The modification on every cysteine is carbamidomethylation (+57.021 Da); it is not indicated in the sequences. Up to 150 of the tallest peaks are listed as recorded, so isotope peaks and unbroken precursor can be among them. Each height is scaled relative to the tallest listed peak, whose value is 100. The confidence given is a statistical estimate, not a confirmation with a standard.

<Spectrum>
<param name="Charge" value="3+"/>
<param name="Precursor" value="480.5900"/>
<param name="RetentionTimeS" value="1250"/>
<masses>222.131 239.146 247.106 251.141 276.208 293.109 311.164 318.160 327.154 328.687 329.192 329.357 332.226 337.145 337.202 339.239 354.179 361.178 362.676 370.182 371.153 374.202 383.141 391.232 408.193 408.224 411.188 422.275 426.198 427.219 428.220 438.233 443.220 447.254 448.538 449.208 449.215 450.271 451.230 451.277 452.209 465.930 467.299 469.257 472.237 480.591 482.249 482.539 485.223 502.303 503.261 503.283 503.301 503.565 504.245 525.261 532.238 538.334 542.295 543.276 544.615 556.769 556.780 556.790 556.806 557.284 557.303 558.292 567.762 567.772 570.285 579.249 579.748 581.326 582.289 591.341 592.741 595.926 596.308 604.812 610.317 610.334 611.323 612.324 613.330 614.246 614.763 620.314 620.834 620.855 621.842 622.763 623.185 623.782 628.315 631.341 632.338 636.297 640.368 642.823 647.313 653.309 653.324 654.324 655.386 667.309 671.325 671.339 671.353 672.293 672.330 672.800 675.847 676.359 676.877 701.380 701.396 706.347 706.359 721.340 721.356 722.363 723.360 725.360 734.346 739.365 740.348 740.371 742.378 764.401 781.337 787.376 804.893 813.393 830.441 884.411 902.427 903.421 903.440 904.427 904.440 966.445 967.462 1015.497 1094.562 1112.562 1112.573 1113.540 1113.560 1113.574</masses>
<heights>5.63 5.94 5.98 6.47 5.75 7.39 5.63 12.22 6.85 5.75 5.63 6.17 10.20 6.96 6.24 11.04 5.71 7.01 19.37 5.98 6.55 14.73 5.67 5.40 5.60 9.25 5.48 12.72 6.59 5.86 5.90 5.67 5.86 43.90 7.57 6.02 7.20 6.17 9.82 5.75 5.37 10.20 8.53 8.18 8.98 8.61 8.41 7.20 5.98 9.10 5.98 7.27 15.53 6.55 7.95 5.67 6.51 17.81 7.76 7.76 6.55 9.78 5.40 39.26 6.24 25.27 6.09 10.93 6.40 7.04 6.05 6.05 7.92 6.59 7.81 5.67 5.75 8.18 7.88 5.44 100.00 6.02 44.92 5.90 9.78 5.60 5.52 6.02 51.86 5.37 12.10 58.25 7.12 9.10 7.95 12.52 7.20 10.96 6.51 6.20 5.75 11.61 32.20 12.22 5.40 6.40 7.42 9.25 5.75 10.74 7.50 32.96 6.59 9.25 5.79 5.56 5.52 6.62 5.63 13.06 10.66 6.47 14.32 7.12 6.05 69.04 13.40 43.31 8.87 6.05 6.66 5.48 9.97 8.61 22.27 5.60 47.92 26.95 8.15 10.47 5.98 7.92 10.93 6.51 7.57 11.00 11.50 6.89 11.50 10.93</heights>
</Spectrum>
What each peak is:
y3: 332.226
y4: 447.254
y5: 610.317
y6: 739.365
y6++: 370.182
y7: 902.427
y8: 1015.497
y9: 1112.562
y9++: 556.790
y10++: 620.834
b5: 538.334
b6: 701.396
b7: 830.441
y6-H2O: 721.356
y6-H2O++: 361.178
y7-H2O: 884.411
y9-H2O: 1094.562
y11-H2O++: 675.847
y11-NH3++: 676.359
b4-NH3: 408.224
p+++: 480.591
int KPI: 339.239
int QKPI: 467.299
int KPIY: 502.303
int PIYEYD: 781.337
y5 M+1: 611.323
y5 M+2: 612.324
y6-H2O M+1: 722.363
y6 M+1: 740.371
y9 M+1: 1113.560
First choice: AQKPIYEYDGKK (firm)
Mods: none | Monoisotopic mass: 1438.7456 Da | Precursor error: +1.8 ppm | Bonds covered: 8 of 11 | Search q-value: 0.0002 | Protein match: ATP citrate synthase (NEF87_000073, A0ABY6HKG4) | Residues: 2-13 | Taxon: Candidatus Lokiarchaeum | Order not fixed by the main ion series: A1-Q2, G10-K12

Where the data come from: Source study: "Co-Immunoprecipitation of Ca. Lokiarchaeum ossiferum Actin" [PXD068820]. The analysed material came from Candidatus Lokiarchaeum ossiferum. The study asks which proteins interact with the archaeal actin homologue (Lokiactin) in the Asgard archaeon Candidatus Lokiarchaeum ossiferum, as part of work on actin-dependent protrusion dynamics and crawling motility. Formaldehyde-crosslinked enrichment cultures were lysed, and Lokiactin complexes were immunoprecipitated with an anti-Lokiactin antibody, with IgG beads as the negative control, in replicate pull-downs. The sample: material: formaldehyde-crosslinked cell lysate; treatment: anti-Lokiactin antibody pull-down; extract: immunoprecipitation, on-bead digest. Proteins were subjected to digestion with trypsin. Instrument of acquisition: timsTOF HT.